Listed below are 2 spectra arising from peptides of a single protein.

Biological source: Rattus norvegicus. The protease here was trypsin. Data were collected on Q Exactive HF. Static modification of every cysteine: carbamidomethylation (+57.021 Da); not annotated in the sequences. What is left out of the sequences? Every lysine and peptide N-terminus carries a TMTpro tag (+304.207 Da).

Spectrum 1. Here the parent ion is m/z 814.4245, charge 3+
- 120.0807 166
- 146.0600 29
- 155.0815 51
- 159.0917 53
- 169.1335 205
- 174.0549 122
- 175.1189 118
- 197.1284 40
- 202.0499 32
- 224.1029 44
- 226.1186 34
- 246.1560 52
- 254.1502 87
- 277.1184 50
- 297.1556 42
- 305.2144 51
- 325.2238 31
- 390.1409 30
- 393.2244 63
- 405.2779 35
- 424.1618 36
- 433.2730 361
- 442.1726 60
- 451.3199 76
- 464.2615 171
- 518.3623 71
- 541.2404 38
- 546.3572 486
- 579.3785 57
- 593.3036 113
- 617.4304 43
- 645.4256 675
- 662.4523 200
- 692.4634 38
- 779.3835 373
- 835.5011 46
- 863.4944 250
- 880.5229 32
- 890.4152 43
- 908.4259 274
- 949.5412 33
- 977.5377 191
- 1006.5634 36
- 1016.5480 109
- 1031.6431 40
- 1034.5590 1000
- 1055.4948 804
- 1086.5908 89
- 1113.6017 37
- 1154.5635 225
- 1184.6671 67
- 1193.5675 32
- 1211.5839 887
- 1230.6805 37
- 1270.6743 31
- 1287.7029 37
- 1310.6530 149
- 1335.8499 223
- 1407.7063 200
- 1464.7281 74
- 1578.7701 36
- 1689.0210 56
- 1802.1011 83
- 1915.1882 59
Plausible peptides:
- QIVW(+31.99)NGPVGVFEWEAFAR 90%
Peak assignments: 120.0807: immonium F, 155.0815: int(GP), 159.0917: immonium W, 169.1335: int(PV-CO), 175.1189: y1, 197.1284: int(PV), 246.1560: y2, 254.1502: int(GPV), 277.1184: int(FE), 297.1556: y5++, 305.2144: cleaved tag, 390.1409: int(W(+31.99)NG), 393.2244: y3, 405.2779: a1, 433.2730: b1, 464.2615: y4, 518.3623: a2, 546.3572: b2, 593.3036: y5, 617.4304: a3, 645.4256: b3, 779.3835: y6, 835.5011: a4, 863.4944: b4, 890.4152: y7-H2O, 908.4259: y7, 949.5412: a5, 977.5377: b5, 1006.5634: a6, 1016.5480: b6-H2O, 1034.5590: b6, 1055.4948: y8, 1113.6017: b7-H2O, 1154.5635: y9, 1193.5675: y10-H2O, 1211.5839: y10, 1230.6805: b8, 1270.6743: b9-NH3, 1287.7029: b9, 1310.6530: y11, 1407.7063: y12, 1464.7281: y13, 1578.7701: y14

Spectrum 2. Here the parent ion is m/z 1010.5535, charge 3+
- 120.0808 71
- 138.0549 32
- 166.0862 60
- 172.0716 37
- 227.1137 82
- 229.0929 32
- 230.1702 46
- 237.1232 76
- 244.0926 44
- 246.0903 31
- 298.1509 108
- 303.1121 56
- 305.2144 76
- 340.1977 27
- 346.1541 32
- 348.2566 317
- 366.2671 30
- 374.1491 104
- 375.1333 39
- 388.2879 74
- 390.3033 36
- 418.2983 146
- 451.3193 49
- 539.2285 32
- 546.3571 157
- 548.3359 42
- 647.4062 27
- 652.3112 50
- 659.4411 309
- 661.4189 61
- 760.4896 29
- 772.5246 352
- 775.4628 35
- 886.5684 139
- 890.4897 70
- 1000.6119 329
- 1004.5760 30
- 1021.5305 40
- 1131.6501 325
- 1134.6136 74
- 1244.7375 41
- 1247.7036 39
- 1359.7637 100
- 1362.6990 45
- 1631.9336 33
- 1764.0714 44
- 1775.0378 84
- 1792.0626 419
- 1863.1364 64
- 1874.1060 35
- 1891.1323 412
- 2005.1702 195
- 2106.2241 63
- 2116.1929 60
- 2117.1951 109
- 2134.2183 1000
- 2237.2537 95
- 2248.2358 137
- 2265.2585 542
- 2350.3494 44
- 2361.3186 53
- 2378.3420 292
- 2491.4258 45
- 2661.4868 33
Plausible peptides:
- IQLINNMLDKVNEMIIGGGMAF 99%
Peak assignments: 120.0808: immonium F, 166.0862: y1, 172.0716: int(GGG), 229.0929: int(NN), 237.1232: y2, 244.0926: int(NE), 246.0903: int(NM), 303.1121: int(GGGM), 305.2144: cleaved tag, 375.1333: int(NEM), 390.3033: a1, 418.2983: b1, 539.2285: y6, 546.3571: b2, 548.3359: int(DK), 647.4062: int(DKV), 652.3112: y7, 659.4411: b3, 661.4189: int(LDK), 760.4896: int(LDKV), 772.5246: b4, 775.4628: int(KVNE), 886.5684: b5, 1000.6119: b6, 1131.6501: b7, 1244.7375: b8, 1359.7637: b9, 1764.0714: a10, 1775.0378: b10-NH3, 1792.0626: b10, 1863.1364: a11, 1874.1060: b11-NH3, 1891.1323: b11, 2005.1702: b12, 2106.2241: a13, 2116.1929: b13-H2O, 2117.1951: b13-NH3, 2134.2183: b13, 2237.2537: a14, 2248.2358: b14-NH3, 2265.2585: b14, 2350.3494: a15, 2361.3186: b15-NH3, 2378.3420: b15, 2491.4258: b16

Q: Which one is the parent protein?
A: Phosphoglycerate kinase 1 (Pgk1, P16617).

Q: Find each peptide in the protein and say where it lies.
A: IQLINNMLDKVNEMIIGGGMAF (221-242), QIVWNGPVGVFEWEAFAR (333-350).

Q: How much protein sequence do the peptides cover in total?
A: 40 of 417 residues; coverage 10%.